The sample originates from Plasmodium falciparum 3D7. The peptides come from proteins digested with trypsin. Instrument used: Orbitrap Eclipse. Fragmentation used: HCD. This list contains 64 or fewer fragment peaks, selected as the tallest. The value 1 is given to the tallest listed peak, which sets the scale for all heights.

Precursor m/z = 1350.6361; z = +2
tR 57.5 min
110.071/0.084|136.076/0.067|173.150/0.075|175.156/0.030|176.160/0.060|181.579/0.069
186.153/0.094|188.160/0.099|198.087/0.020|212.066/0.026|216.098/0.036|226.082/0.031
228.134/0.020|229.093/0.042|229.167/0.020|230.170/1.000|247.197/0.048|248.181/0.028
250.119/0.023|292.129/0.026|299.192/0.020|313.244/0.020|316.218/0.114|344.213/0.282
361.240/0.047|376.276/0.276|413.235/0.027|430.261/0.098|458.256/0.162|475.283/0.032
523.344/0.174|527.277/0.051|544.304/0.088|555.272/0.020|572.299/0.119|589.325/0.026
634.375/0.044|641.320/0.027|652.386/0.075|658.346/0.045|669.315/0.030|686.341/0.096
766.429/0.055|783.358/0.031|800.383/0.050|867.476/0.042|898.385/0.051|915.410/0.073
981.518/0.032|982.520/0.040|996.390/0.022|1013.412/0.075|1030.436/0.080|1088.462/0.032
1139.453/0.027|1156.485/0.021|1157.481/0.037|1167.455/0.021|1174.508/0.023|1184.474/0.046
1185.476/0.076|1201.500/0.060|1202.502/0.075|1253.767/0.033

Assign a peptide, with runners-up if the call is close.
1) [TMT6plex]-NNNNNDDGNINYQNTNEFK[TMT6plex] 0.99

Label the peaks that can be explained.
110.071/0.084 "unknown"|136.076/0.067 "Imm-Y"|173.150/0.075 "unknown"|175.156/0.030 "unknown"|176.160/0.060 "unknown"|181.579/0.069 "unknown"
186.153/0.094 "unknown"|188.160/0.099 "unknown"|198.087/0.020 "internal NT-H2O"|212.066/0.026 "unknown"|216.098/0.036 "internal NT"|226.082/0.031 "unknown"
228.134/0.020 "internal NI"|229.093/0.042 "internal NN"|229.167/0.020 "unknown"|230.170/1.000 "tag ion"|247.197/0.048 "unknown"|248.181/0.028 "unknown"
250.119/0.023 "unknown"|292.129/0.026 "internal YQ"|299.192/0.020 "unknown"|313.244/0.020 "unknown"|316.218/0.114 "a1"|344.213/0.282 "b1"
361.240/0.047 "unknown"|376.276/0.276 "y1"|413.235/0.027 "unknown"|430.261/0.098 "a2"|458.256/0.162 "b2"|475.283/0.032 "unknown"
523.344/0.174 "y2"|527.277/0.051 "unknown"|544.304/0.088 "a3"|555.272/0.020 "b3-NH3"|572.299/0.119 "b3"|589.325/0.026 "unknown"
634.375/0.044 "y3-H2O"|641.320/0.027 "unknown"|652.386/0.075 "y3"|658.346/0.045 "a4"|669.315/0.030 "b4-NH3"|686.341/0.096 "b4"
766.429/0.055 "y4"|783.358/0.031 "b5-NH3"|800.383/0.050 "b5"|867.476/0.042 "y5"|898.385/0.051 "b6-NH3"|915.410/0.073 "b6"
981.518/0.032 "y6"|982.520/0.040 "y6 M+1"|996.390/0.022 "unknown"|1013.412/0.075 "b7-NH3"|1030.436/0.080 "b7"|1088.462/0.032 "unknown"
1139.453/0.027 "unknown"|1156.485/0.021 "unknown"|1157.481/0.037 "unknown"|1167.455/0.021 "unknown"|1174.508/0.023 "unknown"|1184.474/0.046 "b9-NH3"
1185.476/0.076 "unknown"|1201.500/0.060 "b9"|1202.502/0.075 "b9 M+1"|1253.767/0.033 "unknown"

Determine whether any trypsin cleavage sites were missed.
Count: 0.